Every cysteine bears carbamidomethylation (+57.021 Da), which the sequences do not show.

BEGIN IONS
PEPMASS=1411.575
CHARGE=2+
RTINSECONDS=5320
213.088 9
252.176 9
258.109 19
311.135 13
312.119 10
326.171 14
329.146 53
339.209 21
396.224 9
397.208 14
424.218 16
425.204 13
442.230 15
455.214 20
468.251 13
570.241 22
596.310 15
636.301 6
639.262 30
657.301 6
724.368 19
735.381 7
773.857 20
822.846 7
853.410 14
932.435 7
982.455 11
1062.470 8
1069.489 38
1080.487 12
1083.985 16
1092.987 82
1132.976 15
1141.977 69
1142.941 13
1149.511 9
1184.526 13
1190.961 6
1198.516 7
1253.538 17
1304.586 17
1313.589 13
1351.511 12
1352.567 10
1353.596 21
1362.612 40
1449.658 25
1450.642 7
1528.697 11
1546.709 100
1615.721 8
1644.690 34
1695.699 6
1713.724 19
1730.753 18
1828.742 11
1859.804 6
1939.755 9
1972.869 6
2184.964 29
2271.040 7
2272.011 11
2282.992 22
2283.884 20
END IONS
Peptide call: QEAIPDLEDS(+79.97)PPVS(+79.97)DSEEQQESAR(+6.02) (0.99)
Formula: C102[13C]6H172N30O54P2
Monoisotopic mass: 2821.1312 Da
Intensity explained: 60%
Source protein: Death-inducer obliterator 1 (DIDO1, Q9BTC0)
Taxon: Homo sapiens
Neutral mass: 2821.135 Da
Labelled peaks: internal-PD = 213.088; y2 = 252.176; b2 = 258.109; b3-18 = 311.135; b3-17 = 312.119; internal-IPD = 326.171; b3 = 329.146; y3 = 339.209; internal-AIPD = 397.208; b4-18 = 424.218; b4-17 = 425.204; b4 = 442.230; internal-PDLE = 455.214; y4 = 468.251; internal-PDLED = 570.241; y5 = 596.310; b6-18 = 636.301; y6 = 724.368; y14-98^2 = 773.857; y14^2 = 822.846; y7 = 853.410; y8 = 982.455; y9 = 1069.489; b10-98 = 1080.487; y20-98^2 = 1141.977; y20^2 = 1190.961; y21-98^2 = 1198.516; y11-98 = 1253.538; y11 = 1351.511; y13-98 = 1449.658; y14-98 = 1546.709; y14 = 1644.690; y16-98 = 1828.742; y19 = 2283.884

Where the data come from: Taxon: Homo sapiens. Enzyme: trypsin. Mass spectrometer Q Exactive HF-X, fragmentation HCD.